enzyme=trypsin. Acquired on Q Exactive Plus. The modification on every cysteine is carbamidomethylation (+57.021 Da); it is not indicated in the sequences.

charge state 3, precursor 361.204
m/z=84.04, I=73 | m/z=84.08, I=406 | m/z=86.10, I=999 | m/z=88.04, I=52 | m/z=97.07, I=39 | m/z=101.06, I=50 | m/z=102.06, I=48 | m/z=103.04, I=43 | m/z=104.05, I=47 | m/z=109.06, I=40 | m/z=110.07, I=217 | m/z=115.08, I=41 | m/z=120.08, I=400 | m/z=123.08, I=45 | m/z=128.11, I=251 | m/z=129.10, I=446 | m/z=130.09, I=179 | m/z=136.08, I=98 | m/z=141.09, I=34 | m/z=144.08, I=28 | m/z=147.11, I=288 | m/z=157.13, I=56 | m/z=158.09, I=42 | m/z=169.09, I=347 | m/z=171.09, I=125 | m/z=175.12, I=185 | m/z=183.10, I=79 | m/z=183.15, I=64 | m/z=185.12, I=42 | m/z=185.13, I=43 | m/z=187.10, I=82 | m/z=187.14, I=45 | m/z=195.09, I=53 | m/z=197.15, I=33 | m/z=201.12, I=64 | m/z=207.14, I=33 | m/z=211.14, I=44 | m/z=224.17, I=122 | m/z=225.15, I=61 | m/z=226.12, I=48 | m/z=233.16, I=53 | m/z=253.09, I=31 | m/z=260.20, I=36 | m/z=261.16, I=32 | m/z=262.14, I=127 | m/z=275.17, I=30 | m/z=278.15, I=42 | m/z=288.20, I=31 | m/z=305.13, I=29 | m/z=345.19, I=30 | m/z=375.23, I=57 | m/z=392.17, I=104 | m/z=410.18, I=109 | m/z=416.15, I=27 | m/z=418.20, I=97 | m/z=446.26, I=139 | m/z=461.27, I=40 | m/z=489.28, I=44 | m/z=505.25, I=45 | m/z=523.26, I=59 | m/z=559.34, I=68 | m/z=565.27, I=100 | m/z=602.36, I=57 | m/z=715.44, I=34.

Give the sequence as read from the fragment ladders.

Precursor record: m/z 361.204 | charge 3+ | neutral mass 1080.590 Da.

The y series is read from the C-terminus and starts from water plus a proton (19.018):
y1 147.11: +128.09 = K
y2 262.14: +115.03 = D
y3 375.23: +113.09 = L/I
y4 446.26: +71.03 = A
y5 559.34: +113.08 = L/I
Last y ion to whole peptide (MH+): 522.26 = a gap, not read here

b ladder (N-terminus first), start = proton (1.007):
b2 195.09: +194.08 = possibly G + H (order not shown)
b4 410.18: +215.09 = possibly N + T, or Q + S (order not shown)
b5 523.26: +113.08 = L/I

The steps fix <gap 194.08><gap 215.09>LLALDK, where a mass stands for residues that they leave open. L stands for leucine or isoleucine, which have the same mass.

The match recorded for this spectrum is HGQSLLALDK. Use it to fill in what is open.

194.08 Da is HG, whose residues add up to 194.080.
215.09 Da is QS, whose residues add up to 215.091.
Peptide mass: 1080.593 Da (calculated).

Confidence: confident
Peak labels:
84.04,imm Q-NH3
84.08,imm K-NH3
86.10,imm L/I
88.04,imm D
110.07,imm H
129.10,y1-H2O
130.09,y1-NH3
147.11,y1
195.09,b2
262.14,y2
305.13,b3-H2O
345.19,b7-H2O++
375.23,y3
392.17,b4-H2O
410.18,b4
446.26,y4
505.25,b5-H2O
523.26,b5
559.34,y5